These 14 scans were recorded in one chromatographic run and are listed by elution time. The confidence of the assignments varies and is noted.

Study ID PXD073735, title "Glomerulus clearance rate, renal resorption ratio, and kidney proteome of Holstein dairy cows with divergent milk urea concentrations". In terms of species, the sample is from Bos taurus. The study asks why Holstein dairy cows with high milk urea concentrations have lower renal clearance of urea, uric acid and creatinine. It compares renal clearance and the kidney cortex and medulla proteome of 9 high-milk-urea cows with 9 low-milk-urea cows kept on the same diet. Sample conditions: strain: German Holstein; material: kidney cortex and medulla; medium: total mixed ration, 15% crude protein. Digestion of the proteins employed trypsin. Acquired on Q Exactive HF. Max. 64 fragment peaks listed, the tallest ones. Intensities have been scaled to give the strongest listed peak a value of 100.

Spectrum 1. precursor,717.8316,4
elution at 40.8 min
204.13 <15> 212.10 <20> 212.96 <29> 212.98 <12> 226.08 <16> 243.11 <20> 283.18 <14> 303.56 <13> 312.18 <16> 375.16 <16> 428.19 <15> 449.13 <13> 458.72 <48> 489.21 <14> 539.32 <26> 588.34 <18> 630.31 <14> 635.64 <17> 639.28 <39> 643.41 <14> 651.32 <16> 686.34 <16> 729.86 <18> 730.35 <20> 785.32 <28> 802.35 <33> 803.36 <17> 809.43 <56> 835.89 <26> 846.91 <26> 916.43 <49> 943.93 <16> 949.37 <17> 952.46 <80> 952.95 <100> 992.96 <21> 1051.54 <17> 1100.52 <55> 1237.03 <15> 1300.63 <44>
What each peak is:
312.18	y2
809.43	y7
1300.63	y11
686.34	y12^2
729.86	y13^2
846.91	y15^2
952.46	y17^2
243.11	b2
428.19	b5
639.28	b7
802.35	b8
943.93	y17-NH3^2
226.08	b2-NH3
785.32	b8-NH3
375.16	int. PNY
Putative IDs:
1) NQGGAPNYYPNSFSAPEHQPSALEHR, probability 90%
Precursor mass error: -1.3 ppm | Share of listed intensity explained: 41% | Species: Bos taurus | Order taken from the database: N1-Q2, G3-A5, P6-N7, P10-N11, S12-F13, P16-Q19, P20-E24, H25-R26

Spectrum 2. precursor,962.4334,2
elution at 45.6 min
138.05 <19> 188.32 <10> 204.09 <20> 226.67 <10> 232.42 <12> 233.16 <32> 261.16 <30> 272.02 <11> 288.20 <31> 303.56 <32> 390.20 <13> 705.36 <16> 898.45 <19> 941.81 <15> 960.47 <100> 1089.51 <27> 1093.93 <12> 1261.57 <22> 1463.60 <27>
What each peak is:
288.20	y2
705.36	y6
960.47	y9
1089.51	y10
1261.57	y12
1463.60	y14
261.16	b2
390.20	b3
233.16	a2
Putative IDs:
1) FLEASDGDEPGTTNSDLR, probability 90%
Precursor mass error: +1.5 ppm | Share of listed intensity explained: 65% | Species: Bos taurus | Order taken from the database: F1-L2, S5-D6, G7-D8, P10-T12, T13-D16, L17-R18

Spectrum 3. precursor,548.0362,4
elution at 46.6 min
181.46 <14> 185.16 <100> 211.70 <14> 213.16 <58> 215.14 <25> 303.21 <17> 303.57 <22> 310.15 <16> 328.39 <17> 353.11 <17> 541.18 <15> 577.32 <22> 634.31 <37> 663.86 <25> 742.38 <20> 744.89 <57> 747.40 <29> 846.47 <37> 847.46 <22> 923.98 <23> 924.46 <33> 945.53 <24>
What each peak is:
303.21	y2
634.31	y5
747.40	y6
846.47	y7
945.53	y8
577.32	y10^2
744.89	y13^2
923.98	y17^2
213.16	b2
185.16	a2
310.15	int. TAH
Putative IDs:
1) VLEDGSVYTAHAVVLSDEKR with an M+1 precursor, probability 90%
Share of listed intensity explained: 65% | Species: Bos taurus | Order taken from the database: V1-L2, D4-V7, Y8-A10, H11-A12, S16-E18, K19-R20

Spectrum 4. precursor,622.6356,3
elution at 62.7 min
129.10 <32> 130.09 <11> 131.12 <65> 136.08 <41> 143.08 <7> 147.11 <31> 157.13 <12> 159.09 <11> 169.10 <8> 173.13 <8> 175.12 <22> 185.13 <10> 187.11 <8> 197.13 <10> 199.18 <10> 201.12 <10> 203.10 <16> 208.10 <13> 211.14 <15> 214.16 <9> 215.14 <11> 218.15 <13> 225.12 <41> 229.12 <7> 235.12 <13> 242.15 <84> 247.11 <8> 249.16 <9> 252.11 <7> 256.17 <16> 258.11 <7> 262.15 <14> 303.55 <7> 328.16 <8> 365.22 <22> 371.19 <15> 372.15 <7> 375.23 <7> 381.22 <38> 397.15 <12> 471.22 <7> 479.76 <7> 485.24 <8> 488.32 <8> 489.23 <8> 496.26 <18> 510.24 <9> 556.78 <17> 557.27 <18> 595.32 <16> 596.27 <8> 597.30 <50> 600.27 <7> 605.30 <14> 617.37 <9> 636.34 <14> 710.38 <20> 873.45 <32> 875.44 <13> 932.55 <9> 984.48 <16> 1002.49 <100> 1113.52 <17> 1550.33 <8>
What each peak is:
175.12	y1
262.15	y2
375.23	y3
488.32	y4
617.37	y5
875.44	y7
372.15	b3
485.24	b4
596.27	b5-NH3
Putative IDs:
1) NEQIQFTEEEELLSR with an M+1 precursor, probability 90%
Share of listed intensity explained: 9% | Species: Bos taurus | Order taken from the database: N1-Q3, Q5-E8

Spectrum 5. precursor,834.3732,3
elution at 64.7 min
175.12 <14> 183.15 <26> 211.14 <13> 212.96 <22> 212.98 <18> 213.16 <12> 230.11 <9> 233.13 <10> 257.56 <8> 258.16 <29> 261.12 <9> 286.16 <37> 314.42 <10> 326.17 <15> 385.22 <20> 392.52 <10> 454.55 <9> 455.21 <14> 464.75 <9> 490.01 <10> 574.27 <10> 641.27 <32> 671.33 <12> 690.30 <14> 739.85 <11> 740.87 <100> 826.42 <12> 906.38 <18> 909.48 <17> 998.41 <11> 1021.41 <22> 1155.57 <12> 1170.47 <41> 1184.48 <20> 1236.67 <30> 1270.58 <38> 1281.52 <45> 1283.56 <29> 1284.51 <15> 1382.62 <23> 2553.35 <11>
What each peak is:
175.12	y1
690.30	y5
906.38	y7
1021.41	y8
1184.48	y9
1281.52	y10
641.27	y10^2
286.16	y2-H2O
Putative IDs:
1) SSGLFTSPEIEAPYDSEEEQER with an M+1 precursor, probability 90%
Share of listed intensity explained: 24% | Species: Bos taurus | Order taken from the database: S1-A12, S16-E17, E18-E21

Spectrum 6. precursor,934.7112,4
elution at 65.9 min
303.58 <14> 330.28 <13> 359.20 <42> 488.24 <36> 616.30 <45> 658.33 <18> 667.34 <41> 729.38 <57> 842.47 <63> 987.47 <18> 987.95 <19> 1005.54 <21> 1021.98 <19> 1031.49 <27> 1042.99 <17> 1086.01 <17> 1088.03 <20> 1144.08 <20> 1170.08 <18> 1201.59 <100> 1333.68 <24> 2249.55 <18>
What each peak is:
359.20	y3
488.24	y4
616.30	y5
729.38	y6
842.47	y7
1005.54	y8
1333.68	y12
667.34	y12^2
1088.03	y20^2
987.47	b17^2
1144.08	b20^2
1201.59	b21^2
658.33	y12-H2O^2
1021.98	b18-H2O^2
Putative IDs:
1) KREDAITQQNTM[Oxidation]QNEAVSLLDPGSSYLLQEPSR with an M+1 precursor, probability 85%
Share of listed intensity explained: 78% | Species: Bos taurus | Order taken from the database: K1-Q13, N14-V17, S18-L20, P22-S25, P31-R33

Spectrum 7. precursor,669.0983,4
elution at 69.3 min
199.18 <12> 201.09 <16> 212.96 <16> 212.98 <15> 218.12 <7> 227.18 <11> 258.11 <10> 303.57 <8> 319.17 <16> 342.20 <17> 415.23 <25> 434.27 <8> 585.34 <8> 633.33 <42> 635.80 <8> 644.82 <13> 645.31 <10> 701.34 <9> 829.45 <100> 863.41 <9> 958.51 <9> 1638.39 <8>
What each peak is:
319.17	y3
633.33	y6
829.45	y8
415.23	y8^2
644.82	b11^2
701.34	b12^2
635.80	b11-H2O^2
199.18	int. LI-CO
201.09	int. AE
227.18	int. LI
258.11	int. EQ
342.20	int. IDL
Putative IDs:
1) QKEVNENFAIDLIAEQPVSQVGSR with an M+2 precursor, probability 55%

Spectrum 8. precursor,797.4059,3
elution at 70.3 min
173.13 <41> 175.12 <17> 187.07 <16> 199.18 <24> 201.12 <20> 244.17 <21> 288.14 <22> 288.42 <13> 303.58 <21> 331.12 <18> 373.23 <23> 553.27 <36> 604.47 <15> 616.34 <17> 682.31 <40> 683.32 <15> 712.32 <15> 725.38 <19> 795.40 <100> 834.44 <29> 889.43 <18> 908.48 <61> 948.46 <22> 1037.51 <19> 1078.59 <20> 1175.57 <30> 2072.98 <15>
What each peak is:
175.12	y1
553.27	y4
682.31	y5
795.40	y6
908.48	y7
1078.59	y9
1037.51	b10
201.12	a2
187.07	int. GE
331.12	int. SGEG
Putative IDs:
1) EVDTHAVTLASGEGLILEYNTR with an M+2 precursor, probability 90%
Share of listed intensity explained: 49% | Species: Bos taurus | Order taken from the database: E1-A10, S11-E13, G14-L15, Y19-T21

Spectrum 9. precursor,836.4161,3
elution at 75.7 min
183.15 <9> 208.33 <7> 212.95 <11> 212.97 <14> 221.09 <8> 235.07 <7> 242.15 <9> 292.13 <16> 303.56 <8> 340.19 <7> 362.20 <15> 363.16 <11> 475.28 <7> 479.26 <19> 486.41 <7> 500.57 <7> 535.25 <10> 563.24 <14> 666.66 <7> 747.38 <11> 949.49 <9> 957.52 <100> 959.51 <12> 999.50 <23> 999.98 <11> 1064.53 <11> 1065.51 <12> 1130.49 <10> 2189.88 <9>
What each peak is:
747.38	y7
957.52	y9
479.26	y9^2
221.09	b2
292.13	b3
363.16	b4
563.24	b6
535.25	a6
235.07	int. SM[Oxidation]
340.19	int. PIE
Putative IDs:
1) GYAAAEPTAN[Deamidated]GVSM[Oxidation]LVPIEDVGSLK with an M+1 precursor, probability 90%
Share of listed intensity explained: 51% | Species: Bos taurus | Order taken from the database: G1-Y2, A5-E6, P7-V16, P17-I18, E19-K25

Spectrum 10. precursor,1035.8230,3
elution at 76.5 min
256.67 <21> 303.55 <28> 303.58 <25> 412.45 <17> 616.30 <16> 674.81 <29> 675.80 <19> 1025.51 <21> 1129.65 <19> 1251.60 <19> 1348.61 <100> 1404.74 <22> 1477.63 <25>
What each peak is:
1348.61	y12
674.81	y12^2
1477.63	y13
1025.51	b10
Putative IDs:
1) KLESPPASTNPFLEDEPAAEMEELAMEK with an M+2 precursor, probability 60%

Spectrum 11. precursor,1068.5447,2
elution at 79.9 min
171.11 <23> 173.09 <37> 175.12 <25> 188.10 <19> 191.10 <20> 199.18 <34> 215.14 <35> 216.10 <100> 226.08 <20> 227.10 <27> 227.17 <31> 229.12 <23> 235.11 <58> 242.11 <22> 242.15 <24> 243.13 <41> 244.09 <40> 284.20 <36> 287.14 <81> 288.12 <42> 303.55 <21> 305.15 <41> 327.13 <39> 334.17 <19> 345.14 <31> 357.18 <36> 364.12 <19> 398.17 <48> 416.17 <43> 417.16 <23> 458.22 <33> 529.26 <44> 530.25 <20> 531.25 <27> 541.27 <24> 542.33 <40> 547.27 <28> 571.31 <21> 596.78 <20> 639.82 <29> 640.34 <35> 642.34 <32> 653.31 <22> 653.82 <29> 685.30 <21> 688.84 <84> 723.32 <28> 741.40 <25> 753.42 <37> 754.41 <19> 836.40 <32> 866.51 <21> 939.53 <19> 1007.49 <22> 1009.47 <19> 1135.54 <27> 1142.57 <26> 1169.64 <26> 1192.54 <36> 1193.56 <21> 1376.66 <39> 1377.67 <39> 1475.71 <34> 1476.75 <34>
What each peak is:
191.10	y2
305.15	y3
547.27	y5
235.11	b2
334.17	b3
723.32	b7
836.40	b8
1135.54	b12
1192.54	b13
1376.66	b15
1475.71	b16
173.09	y2-H2O
287.14	y3-H2O
288.12	y3-NH3
416.17	y4-H2O
417.16	y4-NH3
529.26	y5-H2O
530.25	y5-NH3
642.34	y6-H2O
741.40	y7-H2O
531.25	b6-H2O
216.10	int. GSA
242.15	int. GIA
284.20	int. IAV
327.13	int. ENT-H2O
345.14	int. ENT
357.18	int. IEN
458.22	int. IENT
1377.67	b15 13C
Putative IDs:
1) YAVGSAC[Propionamide]IGGGQGIAVIIENTA with an M+1 precursor, probability 99%
Share of listed intensity explained: 52% | Species: Bos taurus | Order taken from the database: Y1-A2, G4-C7, G9-Q12, I14-A15, I18-E19, T21-A22

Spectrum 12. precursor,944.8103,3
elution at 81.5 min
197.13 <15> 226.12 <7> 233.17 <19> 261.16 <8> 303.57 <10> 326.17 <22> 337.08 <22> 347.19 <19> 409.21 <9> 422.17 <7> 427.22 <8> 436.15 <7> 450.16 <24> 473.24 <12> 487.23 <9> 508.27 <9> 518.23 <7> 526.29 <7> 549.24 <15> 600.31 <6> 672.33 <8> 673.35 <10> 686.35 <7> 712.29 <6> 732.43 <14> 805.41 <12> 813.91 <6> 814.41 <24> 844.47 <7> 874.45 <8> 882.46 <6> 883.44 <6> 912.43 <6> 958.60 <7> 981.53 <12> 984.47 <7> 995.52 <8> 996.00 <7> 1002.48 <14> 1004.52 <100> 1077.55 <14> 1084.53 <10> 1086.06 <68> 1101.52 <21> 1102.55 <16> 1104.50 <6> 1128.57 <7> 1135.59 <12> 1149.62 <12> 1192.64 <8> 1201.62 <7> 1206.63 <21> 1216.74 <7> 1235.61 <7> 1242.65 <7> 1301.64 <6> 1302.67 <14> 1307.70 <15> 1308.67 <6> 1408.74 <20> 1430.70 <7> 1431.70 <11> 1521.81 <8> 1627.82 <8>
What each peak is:
844.47	y6
981.53	y7
1149.62	y9
1206.63	y10
1307.70	y11
1408.74	y12
1521.81	y13
1004.52	y18^2
1086.06	y19^2
1135.59	y20^2
337.08	b3
450.16	b4
995.52	y18-H2O^2
996.00	y18-NH3^2
1077.55	y19-NH3^2
422.17	a4
226.12	int. PGA
487.23	int. PGAFN
Putative IDs:
1) GC[Trioxidation]QLLVYPGAFNLTTGPAHWELLQR, probability 85%
Precursor mass error: +0.9 ppm | Share of listed intensity explained: 44% | Species: Bos taurus | Order taken from the database: G1-Q3, P8-N12, P17-A18, W20-R25

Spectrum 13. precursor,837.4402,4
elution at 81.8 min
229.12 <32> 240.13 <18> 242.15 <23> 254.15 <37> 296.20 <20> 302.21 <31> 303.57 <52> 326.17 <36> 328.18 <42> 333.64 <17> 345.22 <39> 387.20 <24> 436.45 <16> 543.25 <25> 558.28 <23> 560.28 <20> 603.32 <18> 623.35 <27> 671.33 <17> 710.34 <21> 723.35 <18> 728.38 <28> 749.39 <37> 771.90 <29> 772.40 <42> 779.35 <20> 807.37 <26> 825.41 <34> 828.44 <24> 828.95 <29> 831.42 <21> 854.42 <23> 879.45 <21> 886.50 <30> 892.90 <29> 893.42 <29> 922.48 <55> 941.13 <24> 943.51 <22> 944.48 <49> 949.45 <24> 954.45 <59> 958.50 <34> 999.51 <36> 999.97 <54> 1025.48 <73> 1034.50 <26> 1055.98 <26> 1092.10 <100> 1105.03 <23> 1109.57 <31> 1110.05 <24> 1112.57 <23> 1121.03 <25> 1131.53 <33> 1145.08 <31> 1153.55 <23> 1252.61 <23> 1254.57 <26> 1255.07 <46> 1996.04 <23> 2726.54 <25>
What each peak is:
345.22	y3
749.39	y7
728.38	y13^2
771.90	y14^2
828.44	y15^2
922.48	y17^2
558.28	b5
944.48	b9
999.51	y19-H2O^2
772.40	y14^2 13C
Putative IDs:
1) VLETDPAFAIANSTASTLSSQQLLHFAADVAR with an M+2 precursor, probability 60%
2) VLETDPAFAIAN[Deamidated]STASTLSSQQLLHFAADVAR with an M+1 precursor, probability 30%
Either deamidation, or the instrument picked a heavier isotope.
Species: Bos taurus

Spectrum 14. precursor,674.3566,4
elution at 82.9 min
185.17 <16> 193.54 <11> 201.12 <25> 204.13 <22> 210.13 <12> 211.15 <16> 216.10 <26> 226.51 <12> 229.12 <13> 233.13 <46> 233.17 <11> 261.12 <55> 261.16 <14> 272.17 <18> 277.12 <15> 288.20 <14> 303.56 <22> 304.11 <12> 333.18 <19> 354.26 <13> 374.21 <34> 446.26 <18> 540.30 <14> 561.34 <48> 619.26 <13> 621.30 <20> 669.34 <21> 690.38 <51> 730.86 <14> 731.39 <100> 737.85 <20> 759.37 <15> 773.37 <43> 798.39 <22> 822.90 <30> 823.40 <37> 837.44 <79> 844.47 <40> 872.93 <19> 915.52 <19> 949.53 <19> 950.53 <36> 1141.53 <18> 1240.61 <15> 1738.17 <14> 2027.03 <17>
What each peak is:
204.13	y2
333.18	y3
446.26	y4
731.39	y7
844.47	y8
915.52	y9
211.15	b2
540.30	b5
669.34	b6
798.39	b7
1141.53	b10
1240.61	b11
374.21	int. PYI
Putative IDs:
1) IPVTEEEQTNVPYIYAIGDILEGK with an M+3 precursor, probability 90%
Share of listed intensity explained: 31% | Species: Bos taurus | Order taken from the database: I1-P2, V3-E5, Q8-N10, P12-Y15, G18-I20, G23-K24